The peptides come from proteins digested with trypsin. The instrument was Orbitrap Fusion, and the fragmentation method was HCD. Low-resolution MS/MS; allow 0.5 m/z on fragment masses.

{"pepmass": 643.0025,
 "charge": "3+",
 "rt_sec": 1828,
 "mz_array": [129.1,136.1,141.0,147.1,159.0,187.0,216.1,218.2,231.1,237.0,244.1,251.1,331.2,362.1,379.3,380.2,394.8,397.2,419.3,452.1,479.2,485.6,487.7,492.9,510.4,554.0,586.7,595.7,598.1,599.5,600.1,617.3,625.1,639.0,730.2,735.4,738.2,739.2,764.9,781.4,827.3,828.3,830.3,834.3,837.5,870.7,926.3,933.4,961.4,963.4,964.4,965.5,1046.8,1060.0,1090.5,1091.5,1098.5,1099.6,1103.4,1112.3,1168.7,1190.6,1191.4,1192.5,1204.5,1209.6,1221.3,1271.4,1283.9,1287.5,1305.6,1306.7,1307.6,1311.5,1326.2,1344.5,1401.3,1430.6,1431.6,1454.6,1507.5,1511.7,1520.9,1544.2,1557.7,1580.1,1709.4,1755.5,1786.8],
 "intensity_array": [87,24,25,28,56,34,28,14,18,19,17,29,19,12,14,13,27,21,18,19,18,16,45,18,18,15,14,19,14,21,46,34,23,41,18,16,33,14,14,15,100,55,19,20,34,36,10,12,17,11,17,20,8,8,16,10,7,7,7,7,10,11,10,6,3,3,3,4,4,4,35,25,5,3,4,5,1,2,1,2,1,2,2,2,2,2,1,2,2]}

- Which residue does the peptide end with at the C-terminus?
  K, lysine.

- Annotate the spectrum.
    147.1 y1 +K
  397.2 y3 +HL
  738.2 y6 +VEL
  837.5 y7 +V
  419.3 y7^2+
  965.5 y9 +GA
  1305.6 y12 +PNE
  1520.9 y14 +SK
  870.7 y16^2+ +GY
  187.0 b2 +GE
  244.1 b3 +G
  1090.5 b11
  834.3 b16^2+
  129.1 y1-18
  379.3 y3-18
  1190.6 y11-18
  159.0 a2
  216.1 a3
  510.4 y4 or b10^2+
  595.7 b12^2+ or y11-18^2+
  136.1 imm Y
  739.2 y6 iso1
  1091.5 b11 iso1
  1306.7 y12 iso1

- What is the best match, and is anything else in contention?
  GEGYSKPNEGAVVELHLK [99%]